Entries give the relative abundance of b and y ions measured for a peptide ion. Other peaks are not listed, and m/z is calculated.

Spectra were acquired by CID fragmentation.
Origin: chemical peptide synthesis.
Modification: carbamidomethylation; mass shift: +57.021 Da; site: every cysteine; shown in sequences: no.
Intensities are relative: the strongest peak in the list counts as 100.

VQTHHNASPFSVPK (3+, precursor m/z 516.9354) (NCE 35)
661.336, 100 <y12(2+)> / 674.387, 68 <y6> / 438.210, 44 <b8(2+)>
337.697, 28 <y6(2+)> / 394.694, 27 <b7(2+)> / 430.266, 23 <y4>
761.419, 21 <y7> / 542.283, 14 <y10(2+)> / 244.166, 13 <y2>
725.365, 13 <y13(2+)> / 610.812, 12 <y11(2+)> / 228.134, 11 <b2>
359.175, 10 <b6(2+)> / 653.320, 9 <b12(2+)> / 603.300, 8 <b5>
875.412, 8 <b8> / 381.213, 7 <y7(2+)> / 717.343, 7 <b6>
577.334, 6 <y5> / 832.456, 6 <y8> / 946.499, 4 <y9>
1083.558, 4 <y10> / 466.241, 3 <b4> / 560.270, 3 <b10(2+)>
788.380, 3 <b7> / 329.182, 2 <b3> / 416.732, 1 <y8(2+)>
473.753, 1 <y9(2+)> / 701.847, 1 <b13(2+)>

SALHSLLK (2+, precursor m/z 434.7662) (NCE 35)
355.732, 100 <y6(2+)> / 597.372, 55 <y5> / 722.420, 38 <b7>
710.456, 35 <y6> / 460.313, 33 <y4> / 391.250, 24 <y7(2+)>
409.219, 21 <b4> / 147.113, 20 <y1> / 609.336, 16 <b6>
361.713, 15 <b7(2+)> / 299.190, 12 <y5(2+)> / 260.197, 11 <y2>
159.076, 10 <b2> / 496.251, 8 <b5> / 272.160, 6 <b3>
373.281, 6 <y3> / 248.629, 3 <b5(2+)>

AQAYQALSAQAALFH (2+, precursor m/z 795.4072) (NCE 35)
844.431, 100 <y8> / 957.515, 58 <y9> / 1028.552, 49 <y10>
757.399, 47 <y7> / 1156.611, 34 <y11> / 746.383, 29 <b7>
686.362, 28 <y6> / 487.266, 23 <y4> / 1174.585, 21 <b12>
558.303, 20 <y5> / 416.229, 19 <y3> / 633.299, 16 <b6>
1103.548, 16 <b11> / 1390.711, 14 <y13> / 833.415, 13 <b8>
904.452, 13 <b9> / 1319.674, 13 <y12> / 434.203, 12 <b4>
303.145, 11 <y2> / 660.341, 11 <y12(2+)> / 1287.669, 11 <b13>
1032.511, 10 <b10> / 562.262, 9 <b5> / 695.859, 8 <y13(2+)>
271.140, 6 <b3> / 1434.738, 6 <b14> / 759.889, 5 <y14(2+)>

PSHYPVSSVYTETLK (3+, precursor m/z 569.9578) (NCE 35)
754.398, 100 <y6> / 477.738, 32 <b9(2+)> / 591.335, 25 <y5>
563.803, 19 <y10(2+)> / 341.171, 18 <b6(2+)> / 377.703, 13 <y6(2+)>
681.336, 13 <b6> / 428.203, 12 <b8(2+)> / 559.269, 11 <b10(2+)>
855.400, 11 <b8> / 1027.531, 11 <y9> / 768.367, 10 <b7>
384.687, 9 <b7(2+)> / 853.467, 9 <y7> / 514.269, 8 <y9(2+)>
954.468, 8 <b9> / 485.214, 7 <b4> / 490.287, 7 <y4>
612.330, 7 <y11(2+)> / 940.499, 6 <y8> / 361.245, 4 <y3>
427.237, 4 <y7(2+)> / 470.753, 4 <y8(2+)> / 582.267, 3 <b5>
781.380, 3 <b14(2+)> / 291.637, 2 <b5(2+)> / 609.793, 2 <b11(2+)>
674.314, 2 <b12(2+)> / 724.838, 1 <b13(2+)> / 762.391, 1 <y13(2+)>

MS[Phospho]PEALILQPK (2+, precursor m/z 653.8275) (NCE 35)
598.392, 100 <y5> / 1008.609, 82 <y9> / 504.808, 70 <y9(2+)>
485.308, 65 <y4> / 372.224, 52 <y3> / 711.476, 52 <y6>
244.166, 46 <y2> / 596.179, 37 <b5> / 1063.489, 34 <b9>
299.046, 32 <b2> / 782.513, 26 <y7> / 935.431, 18 <b8>
525.141, 14 <b4> / 588.307, 13 <y10(2+)> / 709.263, 10 <b6>
911.556, 9 <y8> / 822.347, 7 <b7> / 299.700, 3 <y5(2+)>
356.242, 3 <y6(2+)> / 1175.607, 3 <y10> / 456.282, 2 <y8(2+)>
1160.542, 2 <b10>

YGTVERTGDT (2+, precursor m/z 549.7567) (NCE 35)
490.228, 100 <b9(2+)> / 678.305, 86 <y6> / 777.374, 43 <y7>
878.421, 27 <y8> / 421.208, 23 <b4> / 706.352, 20 <b6>
322.140, 18 <b3> / 393.162, 14 <y4> / 935.443, 14 <y9>
439.714, 13 <y8(2+)> / 221.092, 12 <b2> / 864.421, 10 <b8>
979.448, 9 <b9> / 807.400, 8 <b7> / 235.092, 5 <y2>
389.190, 5 <y7(2+)> / 404.203, 5 <b7(2+)> / 468.225, 5 <y9(2+)>
432.714, 3 <b8(2+)> / 292.114, 1 <y3>

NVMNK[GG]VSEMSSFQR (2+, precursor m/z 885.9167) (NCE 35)
971.425, 100 <y8> / 755.350, 52 <y6> / 1070.494, 48 <y9>
828.895, 36 <y13(2+)> / 624.310, 35 <y5> / 800.408, 35 <b6>
779.361, 33 <y12(2+)> / 537.278, 26 <y4> / 713.841, 18 <y11(2+)>
701.340, 14 <b5> / 1147.523, 13 <b9> / 450.246, 11 <y3>
1312.631, 11 <y10> / 1234.555, 10 <b10> / 1426.674, 10 <y11>
1016.483, 9 <b8> / 303.178, 5 <y2> / 1557.715, 5 <y12>
459.202, 4 <b4> / 656.819, 4 <y10(2+)> / 1468.656, 4 <b12>
1596.714, 4 <b13> / 345.159, 3 <b3> / 1321.588, 3 <b11>
486.216, 1 <y8(2+)> / 535.750, 1 <y9(2+)> / 574.265, 1 <b9(2+)>
661.297, 1 <b11(2+)>